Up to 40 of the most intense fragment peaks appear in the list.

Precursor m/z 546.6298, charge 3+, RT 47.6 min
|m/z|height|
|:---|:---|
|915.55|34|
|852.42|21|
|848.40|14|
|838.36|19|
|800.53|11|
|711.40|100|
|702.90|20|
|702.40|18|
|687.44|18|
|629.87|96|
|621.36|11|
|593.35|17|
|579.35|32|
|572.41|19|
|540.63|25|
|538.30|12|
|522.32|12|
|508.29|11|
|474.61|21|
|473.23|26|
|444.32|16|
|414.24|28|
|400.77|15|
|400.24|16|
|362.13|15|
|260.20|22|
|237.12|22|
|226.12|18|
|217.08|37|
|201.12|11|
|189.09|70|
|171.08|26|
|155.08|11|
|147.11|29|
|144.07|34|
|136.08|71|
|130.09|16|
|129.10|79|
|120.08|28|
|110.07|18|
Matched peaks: y1 +K at 147.11, y2 +L at 260.20, y4 +AL at 444.32, y5 +K at 572.41, y6 +D at 687.44, y7 +L at 800.53, y7^2+ at 400.77, y8 +D at 915.55, y9^2+ +K at 522.32, y10^2+ +N at 579.35, y11^2+ +T at 629.87, y12^2+ +Y at 711.40, y12^3+ at 474.61, y13^3+ +T at 508.29, b2 +DT at 217.08, b7 at 838.36, y1-H2O at 129.10, y1-NH3 at 130.09, y11-NH3^2+ at 621.36, y12-H2O^2+ at 702.40, y12-NH3^2+ at 702.90, b3-H2O at 362.13, a2 at 189.09, p-H2O^3+ at 540.63, immonium Y at 136.08
Sequence: DTYTNKDLDKALLK
Confidence in the match: secure
Modifications: none
Formula: C72H120N18O25
Error: +0.2 ppm
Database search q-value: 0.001
Species: Homo sapiens
Measured neutral mass: 1636.868 Da

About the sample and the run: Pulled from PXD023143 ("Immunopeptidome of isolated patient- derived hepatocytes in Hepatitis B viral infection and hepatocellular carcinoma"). The sample analysed here came from Homo sapiens. Conditions of this sample: extract: HLA-I bound peptides (immunoprecipitation). Which protease was used? None; the peptides were measured undigested. Acquisition: HCD on Orbitrap Fusion Lumos.